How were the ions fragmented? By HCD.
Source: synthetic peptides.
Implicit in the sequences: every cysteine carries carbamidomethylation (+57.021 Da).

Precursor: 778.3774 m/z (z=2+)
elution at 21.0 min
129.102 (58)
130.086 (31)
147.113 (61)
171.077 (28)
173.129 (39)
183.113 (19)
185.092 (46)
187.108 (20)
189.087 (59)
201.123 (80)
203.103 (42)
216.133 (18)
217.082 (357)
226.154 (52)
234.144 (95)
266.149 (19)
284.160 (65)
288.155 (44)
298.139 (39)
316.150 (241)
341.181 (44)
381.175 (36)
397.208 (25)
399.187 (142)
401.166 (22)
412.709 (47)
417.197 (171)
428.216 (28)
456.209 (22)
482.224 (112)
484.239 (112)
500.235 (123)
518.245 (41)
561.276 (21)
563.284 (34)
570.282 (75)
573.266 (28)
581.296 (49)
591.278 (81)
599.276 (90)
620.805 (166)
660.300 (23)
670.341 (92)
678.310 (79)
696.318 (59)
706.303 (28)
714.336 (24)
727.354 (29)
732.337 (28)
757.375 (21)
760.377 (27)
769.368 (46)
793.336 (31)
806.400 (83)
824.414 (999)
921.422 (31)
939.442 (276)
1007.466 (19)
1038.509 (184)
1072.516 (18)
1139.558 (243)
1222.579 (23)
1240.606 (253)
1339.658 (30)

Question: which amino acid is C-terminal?
The residue is lysine (K).

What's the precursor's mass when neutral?
By the relation M = (m/z − 1.00728) × 2, M is 1554.740 Da.

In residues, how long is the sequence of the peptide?
The peptide is 14 residues long.

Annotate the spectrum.
147.113 y1+ +K
234.144 y2+ +S
397.208 y3+ +Y
484.239 y4+ +S
824.414 y7+ +PKD
412.709 y7++
939.442 y8+ +D
1038.509 y9+ +V
1139.558 y10+ +T
570.282 y10++
1240.606 y11+ +T
620.805 y11++
670.341 y12++ +V
217.082 b2+ +TD
316.150 b3+ +V
417.197 b4+ +T
518.245 b5+ +T
732.337 b7+ +VD
1072.516 b10+ +PKD
129.102 y1-H2O+
130.086 y1-NH3+
216.133 y2-H2O+
806.400 y7-H2O+
921.422 y8-H2O+
561.276 y10-H2O++
298.139 b3-H2O+
399.187 b4-H2O+
500.235 b5-H2O+
714.336 b7-H2O+
696.318 b13-H2O++
189.087 a2+
288.155 a3+
769.368 p-H2O++
173.129 int. VT-CO
183.113 int. VT-H2O
185.092 int. TT-H2O
201.123 int. VT
203.103 int. TT
226.154 int. PK
341.181 int. DPK
428.216 int. PKDS
456.209 int. DPKD
591.278 int. PKDSY
678.310 int. PKDSYS

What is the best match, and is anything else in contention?
* TDVTTVDPKDSYSK 99%

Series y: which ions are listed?
y1, y2, y3, y4, y7, y8, y9, y10, y11 and y12.

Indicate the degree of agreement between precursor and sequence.
The m/z calculates to 778.3779, so the error is -0.7 ppm.

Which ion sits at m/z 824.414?
The signal at m/z 824.414 corresponds to y7+, namely the last 7 residues (PKDSYSK), charge 1+.